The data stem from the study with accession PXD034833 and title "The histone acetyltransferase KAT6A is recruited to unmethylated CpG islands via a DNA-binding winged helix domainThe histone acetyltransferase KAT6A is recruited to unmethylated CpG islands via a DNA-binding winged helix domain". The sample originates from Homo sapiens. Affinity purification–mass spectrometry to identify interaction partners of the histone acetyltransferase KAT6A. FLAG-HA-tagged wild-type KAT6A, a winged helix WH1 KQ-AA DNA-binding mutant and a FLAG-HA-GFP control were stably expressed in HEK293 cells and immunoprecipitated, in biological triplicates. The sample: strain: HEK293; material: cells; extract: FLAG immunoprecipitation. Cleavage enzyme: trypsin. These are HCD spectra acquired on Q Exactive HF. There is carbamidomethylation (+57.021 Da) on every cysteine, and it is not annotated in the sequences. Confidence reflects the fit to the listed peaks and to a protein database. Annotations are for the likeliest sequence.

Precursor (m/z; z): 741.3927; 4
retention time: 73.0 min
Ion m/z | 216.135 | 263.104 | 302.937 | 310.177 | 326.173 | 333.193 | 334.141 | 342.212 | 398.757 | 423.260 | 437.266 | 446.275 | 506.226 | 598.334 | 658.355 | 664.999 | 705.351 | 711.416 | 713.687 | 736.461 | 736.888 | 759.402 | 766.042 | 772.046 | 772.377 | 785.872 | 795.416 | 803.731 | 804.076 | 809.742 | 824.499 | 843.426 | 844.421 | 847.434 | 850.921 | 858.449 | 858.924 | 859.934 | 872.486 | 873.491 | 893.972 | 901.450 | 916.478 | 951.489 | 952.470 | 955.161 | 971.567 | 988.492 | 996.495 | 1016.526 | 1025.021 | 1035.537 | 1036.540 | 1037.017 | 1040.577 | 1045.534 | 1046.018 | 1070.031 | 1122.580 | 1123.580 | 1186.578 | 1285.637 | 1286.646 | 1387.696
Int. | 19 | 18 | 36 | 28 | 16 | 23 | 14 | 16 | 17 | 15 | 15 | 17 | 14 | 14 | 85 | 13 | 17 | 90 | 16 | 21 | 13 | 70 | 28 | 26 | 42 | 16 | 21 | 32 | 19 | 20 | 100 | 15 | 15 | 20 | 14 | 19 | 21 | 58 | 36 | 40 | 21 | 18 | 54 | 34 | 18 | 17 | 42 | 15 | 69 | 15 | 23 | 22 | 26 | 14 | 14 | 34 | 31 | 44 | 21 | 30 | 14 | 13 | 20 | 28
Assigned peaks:
m/z 310.177: y2
m/z 423.260: y3
m/z 736.461: y6
m/z 437.266: y7^2
m/z 795.416: y13^2
m/z 859.934: y14^2
m/z 916.478: y15^2
m/z 996.495: y16^2
m/z 1070.031: y17^2
m/z 713.687: y17^3
m/z 955.161: y23^3
m/z 598.334: b5
m/z 711.416: b6
m/z 824.499: b7
m/z 971.567: b8
m/z 951.489: b15^2
m/z 1045.534: b17^2
m/z 772.046: b19^3
m/z 809.742: b20^3
m/z 847.434: b21^3
m/z 850.921: y14-H2O^2
m/z 1037.017: b17-NH3^2
m/z 736.888: parent-H2O^4
m/z 772.377: b19^3 M+1
Top candidate: VNLRDLIFCLENERETSHSLLLYK (very high)
Modifications: only the fixed ones
Chemical formula: C131H212N36O40S
Theoretical neutral mass: 2961.5382 Da
Matched intensity: 47%
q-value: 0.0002
Protein's organism: Homo sapiens
Order not shown by the fragments: N2-D5, N12-E15, T16-S17, Y23-K24
Apparently also in the isolation window: ATFDAISKTYSYLTPDLWK (3+, m/z 740.71): y2 333.193, y3 446.275, b5 506.226, y5 658.355, y6 759.402, y7 872.486, y9 1122.580